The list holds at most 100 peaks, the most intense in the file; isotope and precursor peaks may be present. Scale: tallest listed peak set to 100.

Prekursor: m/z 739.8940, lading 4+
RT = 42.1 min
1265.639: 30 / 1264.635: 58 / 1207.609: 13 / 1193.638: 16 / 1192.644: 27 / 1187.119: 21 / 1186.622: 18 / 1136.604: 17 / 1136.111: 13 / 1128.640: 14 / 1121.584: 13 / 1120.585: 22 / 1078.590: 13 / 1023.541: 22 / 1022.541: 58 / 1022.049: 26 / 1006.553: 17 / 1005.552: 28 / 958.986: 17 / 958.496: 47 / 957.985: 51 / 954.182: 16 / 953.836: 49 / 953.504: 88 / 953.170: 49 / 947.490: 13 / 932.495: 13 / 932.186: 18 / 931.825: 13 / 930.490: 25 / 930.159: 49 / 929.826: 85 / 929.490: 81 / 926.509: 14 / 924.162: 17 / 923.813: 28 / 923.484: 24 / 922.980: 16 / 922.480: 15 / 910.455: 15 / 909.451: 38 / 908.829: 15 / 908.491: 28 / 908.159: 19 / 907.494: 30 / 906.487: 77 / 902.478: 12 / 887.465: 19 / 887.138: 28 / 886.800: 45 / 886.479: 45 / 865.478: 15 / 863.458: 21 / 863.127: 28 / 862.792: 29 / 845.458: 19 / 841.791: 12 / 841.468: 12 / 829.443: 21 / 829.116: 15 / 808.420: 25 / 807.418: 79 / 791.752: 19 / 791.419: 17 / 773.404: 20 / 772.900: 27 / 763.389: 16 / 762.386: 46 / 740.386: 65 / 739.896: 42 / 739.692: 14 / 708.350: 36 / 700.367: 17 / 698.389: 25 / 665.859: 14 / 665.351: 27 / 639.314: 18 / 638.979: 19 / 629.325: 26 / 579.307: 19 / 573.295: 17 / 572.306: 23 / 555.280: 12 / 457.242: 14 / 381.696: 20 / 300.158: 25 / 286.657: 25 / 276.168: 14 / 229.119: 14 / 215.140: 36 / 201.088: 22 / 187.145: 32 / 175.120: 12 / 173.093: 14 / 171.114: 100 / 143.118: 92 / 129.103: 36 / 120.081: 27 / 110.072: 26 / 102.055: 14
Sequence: VAEATLTDIKAALDSGAHGIIFPM[Oxidation]IETR [secure]
Mods: oxidation on M24 | Chemical formula: C130H214N34O42S | Calculated monoisotopic mass: 2955.5376 Da | Share of listed intensity explained: 59% | Cleavages seen: 18 of 27 | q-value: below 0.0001 | Species: Nitratidesulfovibrio vulgaris | Precursor neutral mass: 2955.547 Da | Order taken from the database: T7-D8, A12-D14, S15-A17, G19-I20, P23-E26
Assignments:
  102.055 imm E
  110.072 imm H
  120.081 imm F
  143.118 a2
  171.114 b2
  173.093 AT internal
  175.120 y1
  187.145 TL-CO internal
  201.088 AE internal
  215.140 TL internal
  229.119 DI internal
  276.168 y2
  300.158 b3
  381.696 y6(2+)
  665.351 y11(2+)
  665.859 y11(2+) isotope
  698.389 y6-CH4SO
  739.896 parent(4+)
  762.386 y6
  763.389 y6 isotope
  772.900 y14(2+)
  773.404 y14(2+) isotope
  791.419 y22(3+)
  791.752 y22(3+) isotope
  829.116 y23(3+)
  829.443 y23(3+) isotope
  845.458 y7-CH4SO
  862.792 y24(3+)
  863.127 y24(3+) isotope
  863.458 y24(3+) 2nd isotope
  886.479 y25(3+)
  902.478 b19-H2O(2+)
  909.451 y7
  910.455 y7 isotope
  922.480 y17(2+)
  922.980 y17(2+) isotope
  923.484 y17(2+) 2nd isotope
  929.490 y26(3+)
  929.826 y26(3+) isotope
  930.159 y26(3+) 2nd isotope
  930.490 y26(3+) 3rd isotope
  953.170 y27(3+)
  953.504 y27(3+) isotope
  953.836 y27(3+) 2nd isotope
  957.985 y18(2+)
  1022.049 y19(2+)
  1022.541 y8
  1023.541 y8 isotope
  1078.590 y20(2+)
  1186.622 y22(2+)
  1187.119 y22(2+) isotope
  1192.644 y10
  1193.638 y10 isotope

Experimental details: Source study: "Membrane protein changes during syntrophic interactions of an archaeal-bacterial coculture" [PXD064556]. The study's record names Nitratidesulfovibrio vulgaris str. Hildenborough and Methanococcus maripaludis S2. Experimental condition: material: whole cells; medium: CCMA medium, anaerobic, 37 °C; time: stationary phase. The enzyme used for digestion was trypsin. Spectra from Orbitrap Exploris 480, fragmentation method HCD.